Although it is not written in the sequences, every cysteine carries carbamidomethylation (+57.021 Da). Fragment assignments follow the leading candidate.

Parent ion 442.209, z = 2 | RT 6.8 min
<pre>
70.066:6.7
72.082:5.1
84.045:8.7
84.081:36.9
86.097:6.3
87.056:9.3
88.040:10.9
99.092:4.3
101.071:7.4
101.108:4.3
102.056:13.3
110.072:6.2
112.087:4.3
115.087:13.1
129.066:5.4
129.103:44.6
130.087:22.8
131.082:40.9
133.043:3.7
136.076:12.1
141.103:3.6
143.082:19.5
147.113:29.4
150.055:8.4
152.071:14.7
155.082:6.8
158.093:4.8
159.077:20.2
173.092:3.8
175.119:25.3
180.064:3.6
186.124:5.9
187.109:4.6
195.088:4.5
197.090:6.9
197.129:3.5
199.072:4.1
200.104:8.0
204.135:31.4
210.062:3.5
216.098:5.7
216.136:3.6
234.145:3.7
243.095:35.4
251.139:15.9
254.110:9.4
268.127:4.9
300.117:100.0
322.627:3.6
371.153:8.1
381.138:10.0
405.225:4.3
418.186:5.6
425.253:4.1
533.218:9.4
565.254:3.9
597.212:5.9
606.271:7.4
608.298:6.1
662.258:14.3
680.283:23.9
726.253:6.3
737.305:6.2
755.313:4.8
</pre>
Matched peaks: 147.11: y1+ | 204.14: y2+ | 405.23: b3+ | 565.25: b4+ | 680.28: b5+ | 737.31: b6+ | 129.10: y1-H2O+ | 130.09: y1-NH3+ | 186.12: y2-H2O+ | 187.11: y2-NH3+ | 84.08: imm. K-NH3 | 88.04: imm. D | 101.11: imm. K | 112.09: imm. R-NH3 | 133.04: imm. C(cam)
Best match: RTFCDGK, probability 0.90
Mods: only the fixed ones | Calculated monoisotopic mass: 882.4018 Da | Explained intensity: 30% | From protein: Large ribosomal subunit protein eL42 (rpl-36A, P48166) | Location: 9-15 | Organism: Caenorhabditis elegans | Measured neutral mass: 882.403 Da | Residues the ladder does not order: R1-F3

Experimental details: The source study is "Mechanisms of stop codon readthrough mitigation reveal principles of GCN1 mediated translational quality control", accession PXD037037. Species listed for the study: Caenorhabditis elegans and Homo sapiens. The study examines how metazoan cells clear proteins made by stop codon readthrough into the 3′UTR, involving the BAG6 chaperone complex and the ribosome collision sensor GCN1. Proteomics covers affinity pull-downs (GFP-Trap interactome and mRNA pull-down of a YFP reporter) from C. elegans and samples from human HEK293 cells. The protease used was trypsin. Spectra were recorded on Q Exactive HF using HCD fragmentation.